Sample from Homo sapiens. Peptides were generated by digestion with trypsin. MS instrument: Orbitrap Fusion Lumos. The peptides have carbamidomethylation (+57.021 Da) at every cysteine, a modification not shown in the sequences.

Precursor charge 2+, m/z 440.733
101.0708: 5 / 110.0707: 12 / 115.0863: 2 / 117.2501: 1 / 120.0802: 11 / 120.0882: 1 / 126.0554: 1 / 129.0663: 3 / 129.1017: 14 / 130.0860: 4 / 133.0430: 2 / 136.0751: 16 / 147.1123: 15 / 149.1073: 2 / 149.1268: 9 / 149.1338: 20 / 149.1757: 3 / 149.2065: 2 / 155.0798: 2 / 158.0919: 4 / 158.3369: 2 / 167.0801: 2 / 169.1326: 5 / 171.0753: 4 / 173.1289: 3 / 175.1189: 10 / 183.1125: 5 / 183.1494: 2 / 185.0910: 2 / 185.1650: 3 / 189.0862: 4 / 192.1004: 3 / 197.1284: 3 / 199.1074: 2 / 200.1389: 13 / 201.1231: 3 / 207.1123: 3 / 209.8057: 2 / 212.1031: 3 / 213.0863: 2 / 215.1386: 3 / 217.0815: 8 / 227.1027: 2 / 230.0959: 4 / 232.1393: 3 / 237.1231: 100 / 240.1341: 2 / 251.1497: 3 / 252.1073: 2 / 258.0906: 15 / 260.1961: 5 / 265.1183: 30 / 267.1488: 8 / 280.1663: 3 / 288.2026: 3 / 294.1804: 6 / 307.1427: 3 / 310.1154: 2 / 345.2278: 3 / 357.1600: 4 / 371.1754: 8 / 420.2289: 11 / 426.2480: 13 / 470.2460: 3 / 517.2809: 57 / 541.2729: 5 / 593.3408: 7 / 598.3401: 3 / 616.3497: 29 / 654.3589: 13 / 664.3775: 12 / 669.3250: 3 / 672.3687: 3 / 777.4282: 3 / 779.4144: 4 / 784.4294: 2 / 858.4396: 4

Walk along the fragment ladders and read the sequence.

With m/z 440.733 and charge 2+, the precursor has a neutral mass of 879.451 Da.

Stepping through the y ions from the C-terminus, beginning from water plus a proton (19.018):
y1 147.1123: +128.0945 = K
y2 260.1961: +113.0838 = L/I
y3 420.2289: +160.0328 = C(+57.02)
y4 517.2809: +97.0520 = P
y5 616.3497: +99.0688 = V
y6 779.4144: +163.0647 = Y
Beyond the last y ion, up to the whole peptide (MH+): 101.04 = T

The sequence assigned to this spectrum is TYVPCLK, and its computed mass is 879.452 Da. Note that the steps do not separate L from I.

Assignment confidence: near certain
Assigned peaks:
* 129.10 = y(1)-H2O
* 130.09 = y(1)-NH3
* 133.04 = Imm-C(cam)
* 136.08 = Imm-Y
* 147.11 = y(1)
* 169.13 = int VP-CO
* 197.13 = int VP
* 230.10 = int PC-CO
* 237.12 = a(2)
* 258.09 = int PC
* 260.20 = y(2)
* 265.12 = b(2)
* 357.16 = int VPC
* 371.18 = int PCL
* 420.23 = y(3)
* 470.25 = int VPCL
* 517.28 = y(4)
* 616.35 = y(5)
* 779.41 = y(6)